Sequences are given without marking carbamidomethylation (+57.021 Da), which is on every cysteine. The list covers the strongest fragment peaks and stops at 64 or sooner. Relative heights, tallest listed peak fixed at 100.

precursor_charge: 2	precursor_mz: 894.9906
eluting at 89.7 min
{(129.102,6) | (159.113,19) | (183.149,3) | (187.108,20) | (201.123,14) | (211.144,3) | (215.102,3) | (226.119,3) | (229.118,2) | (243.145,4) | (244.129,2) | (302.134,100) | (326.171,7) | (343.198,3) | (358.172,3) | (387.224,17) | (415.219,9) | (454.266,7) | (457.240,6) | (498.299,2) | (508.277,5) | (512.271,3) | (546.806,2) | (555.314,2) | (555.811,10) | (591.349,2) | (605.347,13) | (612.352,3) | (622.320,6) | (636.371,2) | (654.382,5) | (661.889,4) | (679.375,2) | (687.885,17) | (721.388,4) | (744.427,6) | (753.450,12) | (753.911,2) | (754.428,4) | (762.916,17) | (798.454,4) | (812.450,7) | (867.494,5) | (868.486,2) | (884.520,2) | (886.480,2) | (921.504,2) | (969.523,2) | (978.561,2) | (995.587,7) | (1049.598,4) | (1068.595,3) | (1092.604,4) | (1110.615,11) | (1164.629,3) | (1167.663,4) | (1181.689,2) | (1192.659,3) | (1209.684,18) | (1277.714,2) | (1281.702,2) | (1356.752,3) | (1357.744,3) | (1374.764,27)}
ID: SVDIPLDKTVVNKDVF [secure]
Error: -0.1 ppm
Explained intensity: 74%
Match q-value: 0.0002
From protein: Large ribosomal subunit protein eL27 (RPL27, P61353)
Species: Homo sapiens
Ions assigned:
159.113  a2
183.149  IP-CO internal
187.108  b2
201.123  TV internal
211.144  IP internal
215.102  VD internal
229.118  DI internal
243.145  NK internal
244.129  DK internal
302.134  b3
326.171  DIP internal
343.198  KDV internal
358.172  NKD internal
387.224  a4
415.219  b4
454.266  PLDK internal
457.240  VNKD internal
508.277  y4
512.271  b5
555.314  PLDKT internal
622.320  y5
654.382  PLDKTV internal
679.375  y12-NH3++
687.885  y12++
721.388  y6
744.427  y13++
753.911  b14-H2O++
762.916  b14++
812.450  b15++
886.480  precursor-NH3++
921.504  y8
969.523  b9
1049.598  y9
1068.595  b10
1164.629  y10
1167.663  b11
1277.714  y11
1281.702  b12
1356.752  y12-H2O
1357.744  y12-NH3
1374.764  y12

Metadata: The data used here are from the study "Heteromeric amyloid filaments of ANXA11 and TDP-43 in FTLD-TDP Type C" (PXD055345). Sample from Homo sapiens. Conditions of this sample: material: prefrontal cortex, sarkosyl-insoluble filament extract; clinical group: FTLD-TDP type C; extract: sarkosyl-insoluble, chymotrypsin digest; fraction: 3. The proteins underwent chymotrypsin digestion. The fragmentation method was HCD, and the measurements were made on Q Exactive Plus.